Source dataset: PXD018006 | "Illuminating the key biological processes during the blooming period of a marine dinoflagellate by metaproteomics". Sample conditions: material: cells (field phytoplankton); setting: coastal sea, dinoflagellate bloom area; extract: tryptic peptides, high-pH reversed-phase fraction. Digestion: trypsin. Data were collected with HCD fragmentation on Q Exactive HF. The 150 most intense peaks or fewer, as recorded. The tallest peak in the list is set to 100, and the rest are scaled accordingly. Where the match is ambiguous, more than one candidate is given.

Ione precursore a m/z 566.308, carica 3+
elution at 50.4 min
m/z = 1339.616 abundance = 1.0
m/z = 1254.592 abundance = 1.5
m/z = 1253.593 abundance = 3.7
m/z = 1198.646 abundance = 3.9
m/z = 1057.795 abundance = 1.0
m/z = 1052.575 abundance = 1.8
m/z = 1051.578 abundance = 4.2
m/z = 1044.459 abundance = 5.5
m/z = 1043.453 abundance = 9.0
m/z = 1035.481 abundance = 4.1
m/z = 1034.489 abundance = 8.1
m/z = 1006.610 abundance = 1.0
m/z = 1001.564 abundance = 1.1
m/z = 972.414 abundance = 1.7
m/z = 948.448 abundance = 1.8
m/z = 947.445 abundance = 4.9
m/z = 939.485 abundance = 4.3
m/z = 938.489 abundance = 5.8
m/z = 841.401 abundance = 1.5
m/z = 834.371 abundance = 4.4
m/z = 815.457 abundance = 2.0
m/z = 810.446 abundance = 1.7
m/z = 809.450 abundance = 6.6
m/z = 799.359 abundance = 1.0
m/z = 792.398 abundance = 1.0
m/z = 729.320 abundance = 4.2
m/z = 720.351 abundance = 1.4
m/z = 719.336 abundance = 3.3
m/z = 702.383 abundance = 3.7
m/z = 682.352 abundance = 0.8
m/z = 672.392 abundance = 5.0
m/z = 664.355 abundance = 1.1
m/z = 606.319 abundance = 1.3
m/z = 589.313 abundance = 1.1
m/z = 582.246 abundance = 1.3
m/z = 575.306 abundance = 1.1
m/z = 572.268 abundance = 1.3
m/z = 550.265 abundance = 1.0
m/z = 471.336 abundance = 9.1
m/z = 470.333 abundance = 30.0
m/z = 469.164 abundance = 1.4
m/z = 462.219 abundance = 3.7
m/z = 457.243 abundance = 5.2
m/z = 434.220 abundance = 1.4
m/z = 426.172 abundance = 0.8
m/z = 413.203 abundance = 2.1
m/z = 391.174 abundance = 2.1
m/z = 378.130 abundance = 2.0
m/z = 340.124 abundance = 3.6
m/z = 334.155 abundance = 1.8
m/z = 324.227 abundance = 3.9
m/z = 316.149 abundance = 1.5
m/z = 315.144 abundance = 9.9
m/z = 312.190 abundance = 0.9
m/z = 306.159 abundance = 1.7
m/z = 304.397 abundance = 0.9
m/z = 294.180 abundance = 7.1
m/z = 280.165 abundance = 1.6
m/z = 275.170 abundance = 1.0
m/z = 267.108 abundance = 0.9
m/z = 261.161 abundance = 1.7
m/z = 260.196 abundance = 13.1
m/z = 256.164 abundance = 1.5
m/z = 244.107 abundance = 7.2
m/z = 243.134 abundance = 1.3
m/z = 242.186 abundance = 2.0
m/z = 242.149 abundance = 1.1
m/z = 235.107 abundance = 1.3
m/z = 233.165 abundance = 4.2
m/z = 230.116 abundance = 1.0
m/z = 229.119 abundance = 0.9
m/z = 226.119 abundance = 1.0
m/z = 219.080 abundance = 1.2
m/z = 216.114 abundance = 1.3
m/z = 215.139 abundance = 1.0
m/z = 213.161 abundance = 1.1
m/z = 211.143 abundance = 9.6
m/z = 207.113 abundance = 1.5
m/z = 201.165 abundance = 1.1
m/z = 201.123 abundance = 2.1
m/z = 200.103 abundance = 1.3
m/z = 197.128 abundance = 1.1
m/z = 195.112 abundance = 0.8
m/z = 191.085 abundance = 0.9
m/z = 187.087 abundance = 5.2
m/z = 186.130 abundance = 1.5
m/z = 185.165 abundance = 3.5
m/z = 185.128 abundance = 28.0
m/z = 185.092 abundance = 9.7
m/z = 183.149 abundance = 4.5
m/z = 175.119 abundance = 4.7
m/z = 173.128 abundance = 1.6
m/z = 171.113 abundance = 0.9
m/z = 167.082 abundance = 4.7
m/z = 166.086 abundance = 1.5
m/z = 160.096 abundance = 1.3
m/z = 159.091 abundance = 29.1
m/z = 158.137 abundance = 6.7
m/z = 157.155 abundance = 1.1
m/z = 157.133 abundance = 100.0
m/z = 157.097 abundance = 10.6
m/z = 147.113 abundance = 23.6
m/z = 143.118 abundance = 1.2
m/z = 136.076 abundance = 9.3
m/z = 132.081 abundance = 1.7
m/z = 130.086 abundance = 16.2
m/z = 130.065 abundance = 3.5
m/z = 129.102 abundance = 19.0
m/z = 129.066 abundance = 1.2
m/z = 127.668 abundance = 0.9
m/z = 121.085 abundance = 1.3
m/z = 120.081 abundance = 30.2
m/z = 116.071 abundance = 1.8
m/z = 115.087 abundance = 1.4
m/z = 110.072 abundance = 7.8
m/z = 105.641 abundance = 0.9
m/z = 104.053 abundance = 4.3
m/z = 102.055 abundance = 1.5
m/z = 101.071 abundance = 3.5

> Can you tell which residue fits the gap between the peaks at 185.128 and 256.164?
Observed difference: 71.036. Matching residue: alanine (A). Residue mass: 71.037.

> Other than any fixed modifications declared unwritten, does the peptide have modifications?
No reportable modification.

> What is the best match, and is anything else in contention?
AIAGWFLEHSDPLLK
Conf.: very high, 99%

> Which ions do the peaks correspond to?
- 101.07: internal AG-CO
- 102.06: immonium E
- 110.07: immonium H
- 120.08: immonium F
- 121.09: immonium F isotope
- 129.07: internal AG
- 129.10: y1-H2O
- 130.09: y1-NH3
- 147.11: y1
- 157.13: a2
- 158.14: a2 isotope
- 159.09: immonium W
- 160.10: immonium W isotope
- 183.15: internal PL-CO
- 185.13: b2
- 186.13: b2 isotope
- 211.14: internal PL
- 215.14: internal LE-CO
- 216.11: internal GW-CO
- 233.17: internal FL-CO
- 242.15: internal IAG
- 242.19: y2-H2O
- 243.13: internal LE
- 244.11: internal GW
- 256.16: b3
- 260.20: y2
- 261.16: internal FL
- 267.11: internal EH
- 306.16: internal WF-CO
- 315.14: internal AGW
- 316.15: internal AGW isotope
- 324.23: internal PLL
- 334.16: internal WF
- 340.12: internal HSD
- 391.17: internal GWF
- 413.20: internal SDPL
- 469.16: internal EHSD
- 470.33: y4
- 471.34: y4 isotope
- 672.39: y6
- 809.45: y7
- 810.45: y7 isotope
- 938.49: y8
- 939.49: y8 isotope
- 1051.58: y9
- 1052.58: y9 isotope
- 1198.65: y10

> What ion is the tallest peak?
The peak at m/z 157.133 is a2: the first 2 residues (AI), charge 1+, minus CO.